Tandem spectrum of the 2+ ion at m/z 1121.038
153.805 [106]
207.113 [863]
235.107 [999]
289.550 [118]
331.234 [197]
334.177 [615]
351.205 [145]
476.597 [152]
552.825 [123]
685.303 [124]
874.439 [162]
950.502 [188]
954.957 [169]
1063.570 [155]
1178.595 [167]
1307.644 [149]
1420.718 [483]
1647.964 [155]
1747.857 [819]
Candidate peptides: {"SFVC(cam)PTELEDLQEQYAALK": "99%"}
Modifications: carbamidomethylation on C4
Elemental formula: C99H153N23O34S
Theoretical neutral mass: 2240.0671 Da
Share of listed intensity explained: 84%
Backbone bonds with an ion: 9 of 18
Protein: Alkyl hydroperoxide reductase C (ahpC, P80239)
Residues: 44-62
Precursor neutral mass: 2240.061 Da
Labelled peaks: 331.23 y3, 950.50 y8, 1063.57 y9, 1178.60 y10, 1307.64 y11, 1420.72 y12, 1747.86 y15, 874.44 y15²⁺, 235.11 b2, 334.18 b3, 207.11 a2, 685.30 int. PTELED

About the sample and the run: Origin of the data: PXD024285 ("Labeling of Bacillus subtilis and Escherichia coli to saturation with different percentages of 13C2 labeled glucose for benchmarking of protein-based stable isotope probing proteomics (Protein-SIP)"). The study's record names Escherichia coli and Bacillus subtilis subsp. subtilis 6051-HGW. Recorded for this sample: strain: ATCC 6051; material: cells; medium: Bacillus minimal medium with glucose; treatment: glucose-2-13C labeling; dose: 0% 13C2 glucose (natural abundance). The protease used was trypsin. The measurements used Q Exactive Plus as the mass spectrometer and HCD for fragmentation.